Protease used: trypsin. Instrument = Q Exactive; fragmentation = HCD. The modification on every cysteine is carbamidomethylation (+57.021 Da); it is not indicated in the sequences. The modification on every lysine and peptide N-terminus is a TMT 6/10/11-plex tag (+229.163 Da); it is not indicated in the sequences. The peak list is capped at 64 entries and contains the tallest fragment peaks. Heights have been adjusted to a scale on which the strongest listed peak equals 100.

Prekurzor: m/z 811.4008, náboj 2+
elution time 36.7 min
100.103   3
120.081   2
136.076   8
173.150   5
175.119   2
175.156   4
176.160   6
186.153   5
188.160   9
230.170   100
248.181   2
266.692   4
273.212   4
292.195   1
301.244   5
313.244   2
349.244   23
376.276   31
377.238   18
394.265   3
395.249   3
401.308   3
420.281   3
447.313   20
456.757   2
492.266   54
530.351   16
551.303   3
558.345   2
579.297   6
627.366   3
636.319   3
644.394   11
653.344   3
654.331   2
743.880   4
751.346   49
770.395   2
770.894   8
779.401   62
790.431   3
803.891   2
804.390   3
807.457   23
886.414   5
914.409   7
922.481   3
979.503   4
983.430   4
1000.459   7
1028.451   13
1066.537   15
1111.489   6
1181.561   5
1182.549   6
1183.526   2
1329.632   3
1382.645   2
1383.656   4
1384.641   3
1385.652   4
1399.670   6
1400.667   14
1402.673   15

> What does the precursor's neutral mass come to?
1620.787 Da, found by subtracting 1.00728 from the m/z and multiplying the difference by 2.

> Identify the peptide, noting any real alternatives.
FDSGDYNM[Oxidation]AK [secure]

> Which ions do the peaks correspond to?
Imm-F	120.081
Imm-Y	136.076
cleaved tag	230.170
a1	349.244
y1	376.276
b1	377.238
y2	447.313
b2	492.266
y3-CH4SO	530.351
a3	551.303
b3	579.297
b4	636.319
y4-CH4SO	644.394
b5	751.346
prec-CH4SO++	779.401
y5-CH4SO	807.457
a6	886.414
b6	914.409
y6-CH4SO	922.481
y7-CH4SO	979.503
a7	1000.459
b7	1028.451
y8-CH4SO	1066.537
b8-CH4SO	1111.489
y9-CH4SO	1181.561

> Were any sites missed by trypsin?
No missed cleavages.

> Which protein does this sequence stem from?
Alpha-endosulfine (Ensa, P60840), residues 65 to 74 (not unique: other genes encoding it, 1).

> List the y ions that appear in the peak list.
y1 and y2.